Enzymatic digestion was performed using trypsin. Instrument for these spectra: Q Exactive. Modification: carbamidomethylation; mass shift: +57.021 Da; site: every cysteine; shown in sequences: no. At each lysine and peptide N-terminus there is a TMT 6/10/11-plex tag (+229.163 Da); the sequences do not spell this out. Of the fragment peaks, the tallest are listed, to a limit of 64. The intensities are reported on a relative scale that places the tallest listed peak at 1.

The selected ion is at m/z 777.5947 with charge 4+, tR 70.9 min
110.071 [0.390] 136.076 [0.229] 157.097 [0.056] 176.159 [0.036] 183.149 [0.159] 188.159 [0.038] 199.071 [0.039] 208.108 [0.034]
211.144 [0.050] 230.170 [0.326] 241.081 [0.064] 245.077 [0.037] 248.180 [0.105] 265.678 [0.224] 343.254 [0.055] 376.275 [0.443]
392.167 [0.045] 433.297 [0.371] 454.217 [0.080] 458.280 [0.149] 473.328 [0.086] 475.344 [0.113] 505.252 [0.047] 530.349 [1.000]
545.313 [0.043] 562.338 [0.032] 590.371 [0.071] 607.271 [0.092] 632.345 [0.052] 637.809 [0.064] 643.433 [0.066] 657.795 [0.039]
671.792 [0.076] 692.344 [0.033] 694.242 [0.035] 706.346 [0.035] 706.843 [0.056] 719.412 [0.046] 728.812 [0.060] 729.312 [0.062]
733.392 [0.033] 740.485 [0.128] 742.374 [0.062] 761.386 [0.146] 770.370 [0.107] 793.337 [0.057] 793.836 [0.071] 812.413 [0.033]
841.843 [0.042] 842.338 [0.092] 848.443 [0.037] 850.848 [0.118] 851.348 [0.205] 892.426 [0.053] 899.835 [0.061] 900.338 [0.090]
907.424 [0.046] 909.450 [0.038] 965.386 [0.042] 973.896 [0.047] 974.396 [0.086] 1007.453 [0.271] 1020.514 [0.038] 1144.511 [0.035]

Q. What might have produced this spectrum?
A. LDSSEMDHS[+79.9663]ENEDYTMSSPLPGK
Est. probability: 99%

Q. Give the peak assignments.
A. 110.071: H immonium; 136.076: Y immonium; 183.149: int. PL-28; 211.144: int. PL; 230.170: intact tag; 245.077: int. ED; 265.678: y3(2+); 343.254: b1; 376.275: y1; 433.297: y2; 458.280: b2; 530.349: y3; 545.313: b3; 607.271: b9-98(2+); 632.345: b4; 643.433: y4; 671.792: b10-98(2+); 728.812: b11-98(2+); 729.312: b11-98(2+)+i; 733.392: a5; 740.485: y5; 761.386: b5; 793.337: b12-98(2+); 793.836: b12-98(2+)+i; 850.848: b13-98(2+); 851.348: b13-98(2+)+i; 892.426: b6; 899.835: b13(2+); 900.338: b13(2+)+i; 1007.453: b7; 1144.511: b8

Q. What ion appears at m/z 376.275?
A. m/z 376.275: y1, the last residue (K), charge 1+.

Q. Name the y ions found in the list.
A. y1, y2, y3, y4 and y5.